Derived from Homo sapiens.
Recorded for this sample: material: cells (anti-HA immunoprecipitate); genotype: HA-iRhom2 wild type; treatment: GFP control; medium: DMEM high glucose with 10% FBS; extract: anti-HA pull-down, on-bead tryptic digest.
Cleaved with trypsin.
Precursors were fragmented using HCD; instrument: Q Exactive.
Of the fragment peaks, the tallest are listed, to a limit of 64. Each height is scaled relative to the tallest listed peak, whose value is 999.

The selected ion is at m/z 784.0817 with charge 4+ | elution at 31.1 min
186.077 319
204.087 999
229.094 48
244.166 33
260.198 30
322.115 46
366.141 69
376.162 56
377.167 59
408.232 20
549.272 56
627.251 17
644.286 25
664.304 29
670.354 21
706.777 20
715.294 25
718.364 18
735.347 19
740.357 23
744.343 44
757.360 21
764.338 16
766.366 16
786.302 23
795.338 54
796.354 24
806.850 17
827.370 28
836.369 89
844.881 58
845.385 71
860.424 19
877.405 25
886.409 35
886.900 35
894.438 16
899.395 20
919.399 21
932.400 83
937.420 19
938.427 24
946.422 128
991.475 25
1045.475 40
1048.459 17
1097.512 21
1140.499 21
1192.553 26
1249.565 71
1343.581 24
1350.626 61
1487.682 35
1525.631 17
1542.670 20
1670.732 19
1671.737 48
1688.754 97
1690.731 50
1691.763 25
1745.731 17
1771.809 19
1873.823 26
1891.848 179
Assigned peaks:
  186.077 HexNAc-H2O oxonium
  204.087 HexNAc oxonium
  260.198 y2
  322.115 b3-17
  366.141 HexHexNAc oxonium
  549.272 y4
  627.251 b6-17
  644.286 b6
  664.304 y5
  706.777 b12-17^2
  715.294 b12^2
  735.347 y12-18^2
  744.343 y12^2
  757.360 b7
  795.338 y6
  844.881 Y0^2
  845.385 Y0^2 M+1
  877.405 b8-17
  894.438 b8
  932.400 y7
  946.422 Y1^2
  1045.475 y8
  1140.499 b10
  1192.553 y9
  1249.565 y10
  1350.626 y11
  1487.682 y12
  1525.631 b13-17
  1542.670 b13
  1688.754 Y0
  1891.848 Y1
Likeliest peptide: SN(+1444.53)HTGFLHMDC(+57.02)EIK (confidence 90%)
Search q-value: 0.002; From protein: Inactive rhomboid protein 2 (RHBDF2, Q6PJF5); Residues: 583-596; Neutral mass: 3132.298 Da